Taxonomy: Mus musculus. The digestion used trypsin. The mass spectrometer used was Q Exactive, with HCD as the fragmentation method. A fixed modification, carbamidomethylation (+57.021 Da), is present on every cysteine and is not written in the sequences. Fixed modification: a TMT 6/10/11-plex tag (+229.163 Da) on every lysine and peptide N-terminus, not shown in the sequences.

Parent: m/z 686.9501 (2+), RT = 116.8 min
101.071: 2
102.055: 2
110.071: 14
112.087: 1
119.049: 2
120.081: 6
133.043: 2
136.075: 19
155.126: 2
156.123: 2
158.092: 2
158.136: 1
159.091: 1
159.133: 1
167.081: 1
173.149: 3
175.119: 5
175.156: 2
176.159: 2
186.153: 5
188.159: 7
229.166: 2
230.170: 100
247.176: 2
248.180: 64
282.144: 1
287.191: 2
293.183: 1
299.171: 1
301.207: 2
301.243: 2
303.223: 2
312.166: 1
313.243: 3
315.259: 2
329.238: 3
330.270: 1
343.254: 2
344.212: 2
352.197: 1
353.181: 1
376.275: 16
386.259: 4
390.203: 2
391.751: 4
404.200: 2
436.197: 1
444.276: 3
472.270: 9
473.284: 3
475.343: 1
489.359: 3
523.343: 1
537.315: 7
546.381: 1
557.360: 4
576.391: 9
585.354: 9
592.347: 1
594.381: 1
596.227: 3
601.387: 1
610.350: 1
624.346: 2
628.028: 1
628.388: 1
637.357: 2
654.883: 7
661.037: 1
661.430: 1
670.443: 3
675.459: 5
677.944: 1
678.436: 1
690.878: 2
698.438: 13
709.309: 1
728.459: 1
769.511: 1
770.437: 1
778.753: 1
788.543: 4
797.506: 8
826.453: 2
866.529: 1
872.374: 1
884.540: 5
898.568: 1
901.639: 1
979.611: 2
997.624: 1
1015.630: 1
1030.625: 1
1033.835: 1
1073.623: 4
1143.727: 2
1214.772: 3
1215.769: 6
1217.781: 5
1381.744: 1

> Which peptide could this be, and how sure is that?
GGQLLVSLK
Posterior probability: 99%

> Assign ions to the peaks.
imm. Q at 101.071, whole tag at 230.170, b1 at 287.191, internal GQL at 299.171, b2 at 344.212, y1 at 376.275, y5-NH3^2 at 386.259, a3 at 444.276, b3 at 472.270, y2 at 489.359, a4 at 557.360, y3 at 576.391, b4 at 585.354, a5 at 670.443, y4 at 675.459, parent-H2O^2 at 677.944, parent-NH3^2 at 678.436, b5 at 698.438, a6 at 769.511, y5 at 788.543, b6 at 797.506, b7-H2O at 866.529, b7 at 884.540, b8-H2O at 979.611, b8 at 997.624

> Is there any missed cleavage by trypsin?
It has none.

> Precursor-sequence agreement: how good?
The m/z should be 686.9500 in theory, so the error is +0.1 ppm.

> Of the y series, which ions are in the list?
y1, y2, y3, y4 and y5.

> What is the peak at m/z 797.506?
You are looking at b6 at m/z 797.506, which corresponds to the first 6 residues (GGQLLV), charge 1+.